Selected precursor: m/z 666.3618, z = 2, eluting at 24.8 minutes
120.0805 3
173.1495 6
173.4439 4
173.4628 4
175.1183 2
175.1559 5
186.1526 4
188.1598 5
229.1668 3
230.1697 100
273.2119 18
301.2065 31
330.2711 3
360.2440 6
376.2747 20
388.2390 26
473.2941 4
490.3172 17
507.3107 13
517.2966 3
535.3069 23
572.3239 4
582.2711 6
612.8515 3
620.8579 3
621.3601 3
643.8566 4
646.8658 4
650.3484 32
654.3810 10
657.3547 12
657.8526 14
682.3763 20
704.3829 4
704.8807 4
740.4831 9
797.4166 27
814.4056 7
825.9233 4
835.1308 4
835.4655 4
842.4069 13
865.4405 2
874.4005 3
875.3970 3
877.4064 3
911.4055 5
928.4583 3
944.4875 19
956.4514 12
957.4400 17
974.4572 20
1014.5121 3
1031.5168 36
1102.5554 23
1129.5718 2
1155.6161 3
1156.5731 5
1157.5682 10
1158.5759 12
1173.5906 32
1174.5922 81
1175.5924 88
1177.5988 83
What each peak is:
376.27  y1
490.32  y2
650.35  y3
797.42  y4
944.49  y5
1031.52  y6
301.21  b1
388.24  b2
535.31  b3
682.38  b4
842.41  b5
956.45  b6
473.29  y2-NH3
517.30  b3-H2O
273.21  a1
360.24  a2
507.31  a3
654.38  a4
814.41  a5
928.46  a6
657.35  p-H2O^2+
657.85  p-NH3^2+
120.08  imm F
230.17  cleaved tag
Possible identities:
- [TMT6plex]-ASFFC[Carbamidomethyl]NK[TMT6plex] - almost certain
Modifications: a TMT 6/10/11-plex tag on the N-terminus, carbamidomethylation on C5 and a TMT 6/10/11-plex tag on K7
Explained intensity: 49%
Bond coverage: 6 of 6
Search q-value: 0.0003
Source protein: NAD(P)H-quinone oxidoreductase subunit 5, chloroplastic (ndhF, P56752)
Protein positions: 505-511
Organism: Arabidopsis thaliana

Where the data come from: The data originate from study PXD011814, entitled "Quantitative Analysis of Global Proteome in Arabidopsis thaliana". Taxon: Arabidopsis thaliana. Proteolytic enzyme: trypsin. Fragment spectra were generated by HCD and measured on Q Exactive.